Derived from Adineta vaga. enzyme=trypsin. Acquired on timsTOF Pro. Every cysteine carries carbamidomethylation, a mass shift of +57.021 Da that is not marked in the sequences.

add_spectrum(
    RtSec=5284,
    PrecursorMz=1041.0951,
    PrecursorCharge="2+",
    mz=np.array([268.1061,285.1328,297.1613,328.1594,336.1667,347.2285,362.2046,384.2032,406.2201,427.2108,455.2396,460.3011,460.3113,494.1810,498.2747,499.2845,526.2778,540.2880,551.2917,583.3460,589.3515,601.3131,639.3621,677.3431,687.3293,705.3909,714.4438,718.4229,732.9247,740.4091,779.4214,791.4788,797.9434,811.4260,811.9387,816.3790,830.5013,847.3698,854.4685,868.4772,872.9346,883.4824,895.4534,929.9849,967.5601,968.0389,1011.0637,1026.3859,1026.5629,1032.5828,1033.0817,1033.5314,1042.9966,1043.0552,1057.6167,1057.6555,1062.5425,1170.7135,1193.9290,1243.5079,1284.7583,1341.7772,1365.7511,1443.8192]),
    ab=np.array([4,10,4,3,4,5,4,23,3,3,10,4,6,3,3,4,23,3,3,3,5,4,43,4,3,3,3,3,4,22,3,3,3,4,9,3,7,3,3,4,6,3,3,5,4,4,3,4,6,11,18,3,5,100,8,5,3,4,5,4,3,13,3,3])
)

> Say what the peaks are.
347.2285 is y3 +VTK, 460.3113 is y4 +L, 589.3515 is y5 +E, 830.5013 is y7 +LQ, 1057.6167 is y9 +NI, 1170.7135 is y10 +L, 1284.7583 is y11 +N, 1341.7772 is y12 +G, 967.5601 is y18++, 285.1328 is b2 +FH, 384.2032 is b3 +V, 455.2396 is b4 +A, 526.2778 is b5 +A, 639.3621 is b6 +L, 740.4091 is b7 +T, 811.4260 is b15++, 968.0389 is b18++ +LVT, 779.4214 is b8-H2O, 1032.5828 is precursor-NH3++, 1033.0817 is precursor-NH3++ isotope

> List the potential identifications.
#1 FHVAALTGNLNILQELVTK	firm, 99%

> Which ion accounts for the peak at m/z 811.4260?
The identity of the m/z 811.4260 peak is b15++: the first 15 residues (FHVAALTGNLNILQE), charge 2+.

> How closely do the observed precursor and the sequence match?
Using the theoretical m/z of 1041.0913, one obtains an error of +3.6 ppm.

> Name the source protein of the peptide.
Uncharacterized protein (JYZ213_LOCUS35404, A0A815HRS1, Adineta steineri), residues 80 to 98 (shared; other genes: 2).